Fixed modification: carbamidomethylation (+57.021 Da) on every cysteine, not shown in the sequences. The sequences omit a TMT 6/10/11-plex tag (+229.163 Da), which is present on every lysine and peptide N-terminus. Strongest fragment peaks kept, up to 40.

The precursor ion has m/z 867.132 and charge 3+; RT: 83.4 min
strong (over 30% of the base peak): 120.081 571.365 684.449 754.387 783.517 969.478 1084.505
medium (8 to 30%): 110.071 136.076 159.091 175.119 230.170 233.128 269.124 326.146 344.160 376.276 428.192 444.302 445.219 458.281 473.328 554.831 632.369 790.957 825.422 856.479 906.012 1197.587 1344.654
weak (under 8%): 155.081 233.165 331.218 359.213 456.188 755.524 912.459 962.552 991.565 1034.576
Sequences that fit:
  EVLLVPGNGFFIDGSAPTSFFR | 99%
Mods: only the fixed ones
Elemental formula: C120[13C]4H184N27[15N]O33
Monoisotopic mass: 2598.3685 Da
Species: Mus musculus
Labelled peaks: 120.08: imm(F), 155.08: PG internal, 175.12: y1, 230.17: intact tag, 269.12: PGN internal, 326.15: PGNG internal, 331.22: a1, 359.21: b1, 458.28: b2, 571.37: b3, 684.45: b4, 754.39: y6, 755.52: a5, 783.52: b5, 825.42: y7, 912.46: y8, 969.48: y9, 1084.51: y10, 1197.59: y11, 1344.65: y12

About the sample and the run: The analysed material came from Mus musculus. The sample: strain: C57BL/6N; sex: male and female mixed in TMT set. The proteins were cleaved with trypsin. Acquisition: HCD on Orbitrap Exploris 240.